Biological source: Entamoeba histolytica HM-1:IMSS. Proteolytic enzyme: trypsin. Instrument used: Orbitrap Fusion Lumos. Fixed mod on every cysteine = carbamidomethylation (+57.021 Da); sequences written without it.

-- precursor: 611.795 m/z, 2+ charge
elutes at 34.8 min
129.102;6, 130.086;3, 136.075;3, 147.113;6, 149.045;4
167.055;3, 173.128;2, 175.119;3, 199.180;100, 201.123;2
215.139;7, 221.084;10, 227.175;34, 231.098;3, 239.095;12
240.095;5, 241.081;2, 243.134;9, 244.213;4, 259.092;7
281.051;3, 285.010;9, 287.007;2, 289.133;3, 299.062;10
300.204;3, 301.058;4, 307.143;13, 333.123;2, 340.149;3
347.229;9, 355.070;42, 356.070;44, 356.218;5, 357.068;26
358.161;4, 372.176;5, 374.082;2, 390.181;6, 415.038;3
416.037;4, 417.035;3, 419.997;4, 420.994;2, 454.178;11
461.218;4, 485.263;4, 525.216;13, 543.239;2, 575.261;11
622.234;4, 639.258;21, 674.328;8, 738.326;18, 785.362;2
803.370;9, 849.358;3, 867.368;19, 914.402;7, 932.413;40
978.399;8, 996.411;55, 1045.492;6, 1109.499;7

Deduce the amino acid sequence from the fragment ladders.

In neutral form, the 2+ precursor at m/z 611.795 has a mass of 1221.575 Da.

We read the y series from the C-terminus, starting from water plus a proton (19.018):
y1 147.113: +128.095 = K
y2 307.143: +160.030 = C(+57.02)
y3 454.178: +147.035 = M(+15.99)
y4 525.216: +71.038 = A
y5 639.258: +114.042 = N
y6 738.326: +99.068 = V
y7 867.368: +129.042 = E
y8 996.411: +129.043 = E
y9 1109.499: +113.088 = L/I
Remainder from the last y ion to MH+: 113.08 = L/I

b ladder as read from the N-terminus, with a proton (1.007) as the base:
b2 227.175: +226.168 = perhaps L/I + L/I
b3 356.218: +129.043 = E
b4 485.263: +129.045 = E

The peptide comes out as IIEEVNAM(+15.99)CK, calculated mass 1221.573 Da. Telling L from I takes more than these masses.

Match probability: 0.99
Assigned peaks:
- 147.11: y1
- 307.14: y2
- 454.18: y3
- 525.22: y4
- 639.26: y5
- 738.33: y6
- 867.37: y7
- 996.41: y8
- 1109.50: y9
- 227.18: b2
- 356.22: b3
- 485.26: b4
- 129.10: y1-H2O
- 130.09: y1-NH3
- 289.13: y2-H2O
- 390.18: y3-CH4SO
- 461.22: y4-CH4SO
- 575.26: y5-CH4SO
- 622.23: y5-NH3
- 674.33: y6-CH4SO
- 803.37: y7-CH4SO
- 849.36: y7-H2O
- 932.41: y8-CH4SO
- 978.40: y8-H2O
- 1045.49: y9-CH4SO
- 199.18: a2
- 215.14: int IE-CO
- 231.10: int EE-CO
- 241.08: int EE-H2O
- 243.13: int IE
- 259.09: int EE
- 333.12: int NAM(+15.99)
- 340.15: int EEV-H2O
- 358.16: int EEV
- 372.18: int IEE